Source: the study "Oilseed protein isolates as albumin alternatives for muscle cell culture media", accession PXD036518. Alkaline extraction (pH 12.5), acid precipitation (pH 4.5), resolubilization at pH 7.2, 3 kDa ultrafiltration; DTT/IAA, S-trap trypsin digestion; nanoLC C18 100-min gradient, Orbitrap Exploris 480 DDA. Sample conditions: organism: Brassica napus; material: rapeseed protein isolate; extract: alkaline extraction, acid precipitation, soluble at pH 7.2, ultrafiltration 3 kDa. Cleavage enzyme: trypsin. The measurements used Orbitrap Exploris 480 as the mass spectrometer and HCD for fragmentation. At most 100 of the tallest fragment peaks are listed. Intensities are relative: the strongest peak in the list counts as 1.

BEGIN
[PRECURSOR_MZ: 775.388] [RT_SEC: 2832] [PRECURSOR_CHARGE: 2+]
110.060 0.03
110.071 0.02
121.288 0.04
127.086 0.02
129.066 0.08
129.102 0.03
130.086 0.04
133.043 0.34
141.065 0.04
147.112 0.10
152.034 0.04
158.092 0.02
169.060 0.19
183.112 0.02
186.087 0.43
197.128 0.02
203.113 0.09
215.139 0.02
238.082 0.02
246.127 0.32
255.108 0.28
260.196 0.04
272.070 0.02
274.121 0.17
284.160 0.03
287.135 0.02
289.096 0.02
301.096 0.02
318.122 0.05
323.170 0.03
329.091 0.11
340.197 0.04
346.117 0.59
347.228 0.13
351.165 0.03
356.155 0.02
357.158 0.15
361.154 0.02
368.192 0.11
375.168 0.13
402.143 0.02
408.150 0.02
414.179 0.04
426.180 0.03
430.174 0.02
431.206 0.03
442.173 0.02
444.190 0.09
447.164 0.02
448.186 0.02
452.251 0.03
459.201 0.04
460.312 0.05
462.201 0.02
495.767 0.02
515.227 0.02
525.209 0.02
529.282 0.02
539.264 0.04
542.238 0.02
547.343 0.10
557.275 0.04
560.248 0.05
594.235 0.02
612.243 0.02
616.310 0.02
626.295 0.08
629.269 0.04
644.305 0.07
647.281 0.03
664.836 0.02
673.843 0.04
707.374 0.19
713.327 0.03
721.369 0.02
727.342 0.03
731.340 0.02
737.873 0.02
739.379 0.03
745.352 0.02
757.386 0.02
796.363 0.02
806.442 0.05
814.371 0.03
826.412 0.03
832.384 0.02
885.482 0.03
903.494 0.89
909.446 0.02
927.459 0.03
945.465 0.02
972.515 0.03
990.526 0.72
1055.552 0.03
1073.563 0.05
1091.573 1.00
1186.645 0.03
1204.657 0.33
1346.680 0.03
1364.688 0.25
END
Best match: GQC[Carbamidomethyl]LTSPVC[Carbamidomethyl]SLSIK (confident, 99%)
Mods: carbamidomethylation on C3 and carbamidomethylation on C9; Calculated mass: 1548.7640 Da; Share of listed intensity explained: 81%; Bond coverage: 12 of 13; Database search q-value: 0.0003; Order not fixed by the main ion series: G1-Q2
Assigned peaks: {"y1": 147.112, "y2": 260.196, "y3": 347.228, "y4": 460.312, "y5": 547.343, "y6": 707.374, "y7": 806.442, "y8": 903.494, "y8++": 452.251, "y9": 990.526, "y9++": 495.767, "y10": 1091.573, "y11": 1204.657, "y12": 1364.688, "b2": 186.087, "b3": 346.117, "b4": 459.201, "b5": 560.248, "b6": 647.281, "y1-H2O": 129.102, "y1-NH3": 130.086, "y8-H2O": 885.482, "y9-H2O": 972.515, "y10-H2O": 1073.563, "y11-H2O": 1186.645, "y12-H2O": 1346.680, "y12-H2O++": 673.843, "y13-H2O++": 737.873, "b2-NH3": 169.060, "b3-NH3": 329.091, "b4-NH3": 442.173, "b5-H2O": 542.238, "b6-H2O": 629.269, "a2": 158.092, "a3": 318.122, "a4": 431.206, "internal PV": 197.128, "internal LT": 215.139, "internal C[Carbamidomethyl]L-CO": 246.127, "internal C[Carbamidomethyl]L": 274.121, "internal SPV": 284.160, "internal QC[Carbamidomethyl]": 289.096, "internal PVC[Carbamidomethyl]": 357.158, "internal C[Carbamidomethyl]SL": 361.154, "internal C[Carbamidomethyl]LT": 375.168, "internal SPVC[Carbamidomethyl]": 444.190, "internal C[Carbamidomethyl]SLS": 448.186, "internal C[Carbamidomethyl]LTS": 462.201, "internal PVC[Carbamidomethyl]SL": 557.275, "internal PVC[Carbamidomethyl]SLS": 644.305, "immonium C(cam)": 133.043}